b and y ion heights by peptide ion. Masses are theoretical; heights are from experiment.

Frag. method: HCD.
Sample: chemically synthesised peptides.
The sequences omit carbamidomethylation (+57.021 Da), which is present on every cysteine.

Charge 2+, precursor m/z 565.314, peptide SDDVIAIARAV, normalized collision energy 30
118.086 = 3 = y1
189.123 = 4 = y2
203.066 = 13 = b2
318.093 = 88 = b3
345.224 = 7 = y3
416.262 = 30 = y4
417.162 = 41 = b4
529.346 = 33 = y5
530.246 = 8 = b5
600.383 = 100 = y6
601.283 = 4 = b6
713.467 = 90 = y7
812.535 = 9 = y8
927.562 = 8 = y9
941.505 = 3 = b9

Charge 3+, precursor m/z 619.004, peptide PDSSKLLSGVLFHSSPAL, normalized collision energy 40
132.102 = 100 = y1
203.139 = 15 = y2
213.087 = 72 = b2
300.119 = 43 = b3
300.192 = 63 = y3
306.161 = 7 = y6++
314.669 = 11 = b6++
371.211 = 9 = b7++
387.151 = 23 = b4
387.224 = 10 = y4
492.772 = 11 = b10++
515.246 = 45 = b5
549.314 = 7 = b11++
611.315 = 29 = y6
614.340 = 3 = y12++
622.848 = 5 = b12++
628.330 = 39 = b6
691.377 = 9 = b13++
734.893 = 4 = b14++
741.414 = 19 = b7
758.383 = 8 = y7
778.409 = 5 = b15++
828.446 = 8 = b8
885.468 = 11 = b9
984.536 = 19 = b10
1027.557 = 3 = y10
1097.620 = 18 = b11
1114.589 = 5 = y11
1244.688 = 15 = b12

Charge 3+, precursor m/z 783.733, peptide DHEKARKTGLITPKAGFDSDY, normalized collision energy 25
182.081 = 54 = y1
253.093 = 46 = b2
297.108 = 31 = y2
382.136 = 31 = b3
568.812 = 46 = b10++
607.290 = 15 = y11++
625.354 = 100 = b11++
675.878 = 77 = b12++
788.452 = 15 = b14++
823.970 = 23 = b15++
920.484 = 15 = y17++
983.529 = 23 = b18++
984.531 = 31 = y18++
999.442 = 46 = y9
1027.045 = 38 = b19++
1049.052 = 46 = y19++
1084.558 = 62 = b20++

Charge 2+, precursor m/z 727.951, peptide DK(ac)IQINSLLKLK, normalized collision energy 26
147.113 = 14 = y1
260.197 = 14 = y2
286.140 = 100 = b2
388.292 = 15 = y3
399.224 = 36 = b3
501.376 = 5 = y4
527.282 = 6 = b4
528.842 = 5 = y9++
585.384 = 16 = y10++
640.366 = 11 = b5
670.437 = 23 = y11++
701.492 = 12 = y6
815.535 = 35 = y7
841.441 = 4 = b7
928.619 = 45 = y8
1056.678 = 83 = y9
1067.609 = 5 = b9
1169.762 = 52 = y10
1308.789 = 15 = b11

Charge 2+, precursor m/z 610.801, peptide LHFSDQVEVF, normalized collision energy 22
166.086 = 31 = y1
251.150 = 2 = b2
265.155 = 27 = y2
364.672 = 2 = b6++
394.197 = 4 = y3
414.206 = 9 = b7++
478.727 = 49 = b8++
493.266 = 1 = y4
528.261 = 22 = b9++
600.278 = 2 = b5
728.336 = 13 = b6
827.405 = 24 = b7
956.447 = 100 = b8
1055.516 = 34 = b9

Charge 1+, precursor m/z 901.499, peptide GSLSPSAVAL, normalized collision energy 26
203.139 = 1 = y2
258.145 = 2 = b3
345.177 = 10 = b4
442.230 = 18 = b5
529.262 = 6 = b6
557.329 = 100 = y6
600.299 = 34 = b7
644.361 = 17 = y7
699.367 = 77 = b8
757.445 = 2 = y8
770.404 = 37 = b9

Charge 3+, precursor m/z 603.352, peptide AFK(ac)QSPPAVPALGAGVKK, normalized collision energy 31
147.113 = 5 = y1
219.113 = 4 = b2
275.208 = 3 = y2
351.184 = 9 = b6++
389.218 = 19 = b3
399.711 = 10 = b7++
420.769 = 67 = y9++
431.298 = 4 = y4
435.229 = 3 = b8++
470.303 = 4 = y10++
502.335 = 3 = y5
517.277 = 3 = b4
554.348 = 4 = y12++
559.356 = 17 = y6
602.874 = 52 = y13++
604.309 = 14 = b5
646.390 = 9 = y14++
672.440 = 19 = y7
710.420 = 2 = y15++
743.477 = 13 = y8
795.472 = 4 = y16++
798.414 = 2 = b7
840.530 = 100 = y9
869.452 = 21 = b8
939.599 = 5 = y10
968.520 = 9 = b9
1010.636 = 4 = y11
1107.688 = 13 = y12
1204.741 = 5 = y13
1291.773 = 1 = y14

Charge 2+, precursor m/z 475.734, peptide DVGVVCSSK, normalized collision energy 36
147.113 = 11 = y1
215.103 = 51 = b2
234.145 = 24 = y2
272.124 = 39 = b3
290.642 = 2 = y5++
321.177 = 54 = y3
371.193 = 3 = b4
481.208 = 83 = y4
580.276 = 75 = y5
679.344 = 10 = y6
736.366 = 100 = y7

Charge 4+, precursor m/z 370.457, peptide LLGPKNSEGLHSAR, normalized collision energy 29
175.119 = 19 = y1
227.175 = 9 = b2
235.627 = 73 = y4++
246.156 = 10 = y2
284.197 = 1 = b3
292.169 = 7 = y5++
320.680 = 26 = y6++
333.188 = 82 = y3
366.860 = 7 = y10+++
385.201 = 7 = y7++
399.211 = 39 = y11+++
418.218 = 100 = y12+++
428.717 = 23 = y8++
455.913 = 29 = y13+++
470.247 = 78 = y4
485.739 = 32 = y9++
549.786 = 38 = y10++
583.331 = 7 = y5
598.313 = 5 = y11++
626.823 = 14 = y12++
640.353 = 29 = y6
683.365 = 1 = y13++
769.395 = 11 = y7
856.427 = 16 = y8
896.484 = 4 = b9
970.470 = 15 = y9
1098.565 = 2 = y10

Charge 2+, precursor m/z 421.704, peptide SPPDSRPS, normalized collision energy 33
185.092 = 20 = b2
203.103 = 2 = y2
329.661 = 17 = y6++
378.188 = 39 = y7++
446.236 = 39 = y4
561.263 = 10 = y5
640.305 = 2 = b6
658.315 = 100 = y6